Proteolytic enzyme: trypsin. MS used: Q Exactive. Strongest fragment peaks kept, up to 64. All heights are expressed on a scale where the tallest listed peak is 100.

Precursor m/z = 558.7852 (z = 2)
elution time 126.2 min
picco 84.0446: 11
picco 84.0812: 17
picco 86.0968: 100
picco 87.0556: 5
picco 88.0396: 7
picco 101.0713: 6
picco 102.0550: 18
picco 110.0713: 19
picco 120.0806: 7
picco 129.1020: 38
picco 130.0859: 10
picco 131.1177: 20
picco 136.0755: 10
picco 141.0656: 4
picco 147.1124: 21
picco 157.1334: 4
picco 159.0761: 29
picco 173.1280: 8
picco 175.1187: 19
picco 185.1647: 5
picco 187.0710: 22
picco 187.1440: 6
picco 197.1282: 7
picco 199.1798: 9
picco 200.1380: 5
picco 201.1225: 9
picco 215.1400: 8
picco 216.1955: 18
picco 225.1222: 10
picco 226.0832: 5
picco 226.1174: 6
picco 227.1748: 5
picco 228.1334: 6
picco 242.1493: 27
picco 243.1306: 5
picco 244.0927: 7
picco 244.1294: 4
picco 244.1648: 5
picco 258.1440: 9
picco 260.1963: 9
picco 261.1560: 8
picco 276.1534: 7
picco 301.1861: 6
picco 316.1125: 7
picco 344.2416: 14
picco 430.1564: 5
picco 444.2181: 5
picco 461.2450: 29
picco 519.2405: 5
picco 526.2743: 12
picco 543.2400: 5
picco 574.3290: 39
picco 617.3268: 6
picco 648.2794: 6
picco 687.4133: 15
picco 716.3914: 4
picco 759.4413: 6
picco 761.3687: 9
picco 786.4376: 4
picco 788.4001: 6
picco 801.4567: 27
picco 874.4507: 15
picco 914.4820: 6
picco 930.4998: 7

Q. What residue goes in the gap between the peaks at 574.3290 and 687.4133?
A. gap=113.0843; residue=leucine or isoleucine (L/I); residue mass=113.0841

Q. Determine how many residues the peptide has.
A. Peptide length = 10 residues.

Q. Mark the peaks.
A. 84.04 [imm E-H2O], 86.10 [imm L/I], 87.06 [imm N], 88.04 [a1], 102.06 [imm E], 159.08 [a2], 175.12 [y1], 187.07 [b2], 316.11 [b3], 430.16 [b4], 444.22 [y4-NH3], 461.25 [y4], 543.24 [b5], 574.33 [y5], 687.41 [y6], 801.46 [y7], 930.50 [y8]

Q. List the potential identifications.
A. DAENLINTAR (very strong, 99%)

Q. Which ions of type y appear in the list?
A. y1, y4, y5, y6, y7 and y8.

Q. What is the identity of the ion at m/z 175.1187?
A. Ion: y1. m/z: 175.1187. Corresponds to the last residue (R), charge 1+.

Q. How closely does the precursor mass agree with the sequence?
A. Calculation gives m/z 558.7858, hence an error of -1.1 ppm.

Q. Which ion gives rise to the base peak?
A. m/z 86.0968 is due to imm L/I, that is, the immonium ion of leucine or isoleucine.